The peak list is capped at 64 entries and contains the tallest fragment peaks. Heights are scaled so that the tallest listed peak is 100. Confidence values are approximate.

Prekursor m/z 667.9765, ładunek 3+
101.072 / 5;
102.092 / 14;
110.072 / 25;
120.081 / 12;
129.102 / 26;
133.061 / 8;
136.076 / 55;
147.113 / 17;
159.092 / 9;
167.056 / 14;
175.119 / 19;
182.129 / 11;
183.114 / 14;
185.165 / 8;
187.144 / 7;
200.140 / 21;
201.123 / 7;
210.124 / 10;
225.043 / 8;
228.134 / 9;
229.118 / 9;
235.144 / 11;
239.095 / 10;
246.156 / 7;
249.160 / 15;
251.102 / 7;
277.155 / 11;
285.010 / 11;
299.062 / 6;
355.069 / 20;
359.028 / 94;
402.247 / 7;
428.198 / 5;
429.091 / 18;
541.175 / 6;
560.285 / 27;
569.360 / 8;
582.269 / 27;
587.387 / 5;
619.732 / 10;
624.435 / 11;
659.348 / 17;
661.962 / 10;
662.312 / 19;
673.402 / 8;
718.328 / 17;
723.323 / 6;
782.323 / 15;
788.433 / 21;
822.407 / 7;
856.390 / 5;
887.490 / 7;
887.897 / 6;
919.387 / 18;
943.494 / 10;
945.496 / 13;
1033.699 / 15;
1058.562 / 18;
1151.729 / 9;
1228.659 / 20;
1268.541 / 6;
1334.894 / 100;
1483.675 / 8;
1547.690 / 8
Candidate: QVVETLSYYHGM[+15.9949]C[+57.0215]GSVR
How sure: highly likely
Mods: oxidation on M12 and carbamidomethylation on C13
Error: -0.4 ppm
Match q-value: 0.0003
Source protein: Phosphoinositide-binding protein, putative (Tb09.211.4240, Q38D86)
Organism: Trypanosoma brucei
Measured neutral mass: 2000.908 Da
Fragment assignments: 175.119 y1, 782.323 y7, 919.387 y8, 723.323 y12^2+, 887.897 y15^2+, 228.134 b2, 718.328 y7-CH4SO, 1268.541 y11-CH4SO, 210.124 b2-H2O, 101.072 a1, 200.140 a2, 110.072 imm H, 136.076 imm Y

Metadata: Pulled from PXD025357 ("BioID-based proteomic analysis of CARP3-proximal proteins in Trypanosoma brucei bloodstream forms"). Source species: Trypanosoma brucei. Experimental condition: material: cells; time: bloodstream form. The proteins underwent trypsin digestion. The peptides were measured on Q Exactive. These are deconvoluted peaks, so an ion of higher charge, the precursor included, can appear at its 1+ m/z.